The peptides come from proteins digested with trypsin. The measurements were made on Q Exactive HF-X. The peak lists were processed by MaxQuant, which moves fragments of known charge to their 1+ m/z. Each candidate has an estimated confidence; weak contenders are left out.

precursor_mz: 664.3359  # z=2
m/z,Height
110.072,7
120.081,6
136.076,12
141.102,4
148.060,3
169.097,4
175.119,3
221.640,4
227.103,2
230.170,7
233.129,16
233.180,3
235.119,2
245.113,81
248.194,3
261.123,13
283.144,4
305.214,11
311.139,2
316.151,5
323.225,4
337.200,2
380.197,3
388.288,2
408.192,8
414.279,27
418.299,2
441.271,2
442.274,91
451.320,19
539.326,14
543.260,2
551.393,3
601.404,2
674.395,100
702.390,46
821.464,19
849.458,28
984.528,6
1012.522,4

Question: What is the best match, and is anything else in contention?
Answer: [+304.2071]-HPYFYAPE
Posterior probability: 99%
Next best: n/a

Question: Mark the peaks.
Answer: imm. H 110.072, imm. F 120.081, imm. Y 136.076, int. AP-CO 141.102, y1 148.060, int. AP 169.097, y2-H2O 227.103, int. PY-CO 233.129, y2 245.113, int. PY 261.123, int. YF-CO 283.144, whole tag 305.214, int. YF 311.139, y3 316.151, int. PYF 408.192, a1 414.279, b1 442.274, b2 539.326, a3 674.395, b3 702.390, a4 821.464, b4 849.458, a5 984.528, b5 1012.522

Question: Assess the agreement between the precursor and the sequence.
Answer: m/z (calc) = 664.3357; error = +0.2 ppm.

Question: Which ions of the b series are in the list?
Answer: b1, b2, b3, b4 and b5.

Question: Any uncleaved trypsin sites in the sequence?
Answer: Zero.

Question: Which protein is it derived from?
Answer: Albumin (ALB, P02768), residues 170 to 177; the same sequence is also encoded elsewhere (other genes: 1).